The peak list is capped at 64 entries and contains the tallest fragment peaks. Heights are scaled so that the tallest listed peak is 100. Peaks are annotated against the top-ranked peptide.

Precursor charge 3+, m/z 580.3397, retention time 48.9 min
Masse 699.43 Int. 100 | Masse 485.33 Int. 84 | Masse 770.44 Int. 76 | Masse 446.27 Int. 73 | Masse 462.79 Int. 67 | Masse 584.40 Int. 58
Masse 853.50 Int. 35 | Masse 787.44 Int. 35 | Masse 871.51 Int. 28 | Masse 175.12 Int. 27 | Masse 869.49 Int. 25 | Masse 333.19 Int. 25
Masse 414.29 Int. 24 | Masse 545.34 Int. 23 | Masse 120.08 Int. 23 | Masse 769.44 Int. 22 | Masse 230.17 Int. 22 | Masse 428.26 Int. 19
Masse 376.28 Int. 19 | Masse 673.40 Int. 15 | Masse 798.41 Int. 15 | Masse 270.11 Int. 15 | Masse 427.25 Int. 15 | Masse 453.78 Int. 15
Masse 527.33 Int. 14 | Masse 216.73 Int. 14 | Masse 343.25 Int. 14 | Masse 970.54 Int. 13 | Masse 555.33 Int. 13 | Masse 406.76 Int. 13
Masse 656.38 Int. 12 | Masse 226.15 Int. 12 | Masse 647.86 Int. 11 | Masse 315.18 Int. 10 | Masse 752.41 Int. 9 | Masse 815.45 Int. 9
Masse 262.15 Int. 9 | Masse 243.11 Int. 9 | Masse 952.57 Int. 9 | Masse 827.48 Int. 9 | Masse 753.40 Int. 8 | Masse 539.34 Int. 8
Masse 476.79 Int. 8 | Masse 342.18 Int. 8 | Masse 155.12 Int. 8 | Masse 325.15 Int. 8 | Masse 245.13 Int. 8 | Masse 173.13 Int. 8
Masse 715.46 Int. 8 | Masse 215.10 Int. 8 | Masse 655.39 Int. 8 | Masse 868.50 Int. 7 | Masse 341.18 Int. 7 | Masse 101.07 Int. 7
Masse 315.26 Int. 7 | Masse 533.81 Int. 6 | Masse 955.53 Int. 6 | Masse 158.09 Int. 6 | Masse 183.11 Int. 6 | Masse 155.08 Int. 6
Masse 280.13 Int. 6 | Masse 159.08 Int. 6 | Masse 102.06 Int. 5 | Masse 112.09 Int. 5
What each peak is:
* 175.12 = y1
* 262.15 = y2
* 333.19 = y3
* 446.27 = y4
* 545.34 = y5
* 673.40 = y6
* 787.44 = y7
* 343.25 = b1
* 414.29 = b2
* 485.33 = b3
* 584.40 = b4
* 699.43 = b5
* 853.50 = b7
* 952.57 = b8
* 158.09 = y1-NH3
* 245.13 = y2-NH3
* 315.18 = y3-H2O
* 428.26 = y4-H2O
* 527.33 = y5-H2O
* 655.39 = y6-H2O
* 656.38 = y6-NH3
* 769.44 = y7-H2O
* 868.50 = y8-H2O
* 869.49 = y8-NH3
* 315.26 = a1
* 155.08 = AT[-18.0106] internal
* 155.12 = T[-18.0106]V-CO internal
* 159.08 = AS internal
* 183.11 = T[-18.0106]V internal
* 215.10 = VD internal
* 243.11 = NQ internal
* 270.11 = DAT[-18.0106] internal
* 342.18 = VNQ internal
* 101.07 = Q immonium
* 112.09 = R-NH3 immonium
* 230.17 = intact tag
Peptide matches:
1. [+229.1629]-LAAVDAT[-18.0106]VNQVLASR (0.65)
Measured neutral mass: 1737.997 Da

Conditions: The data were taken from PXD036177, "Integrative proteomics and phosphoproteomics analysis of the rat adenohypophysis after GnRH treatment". Derived from Rattus norvegicus. Experimental condition: material: adenohypophysis; multiplexed conditions: negative control and GnRH (gonadorelin) treated. Enzymatic digestion was performed using trypsin. The measurements used Q Exactive HF as the mass spectrometer and HCD for fragmentation.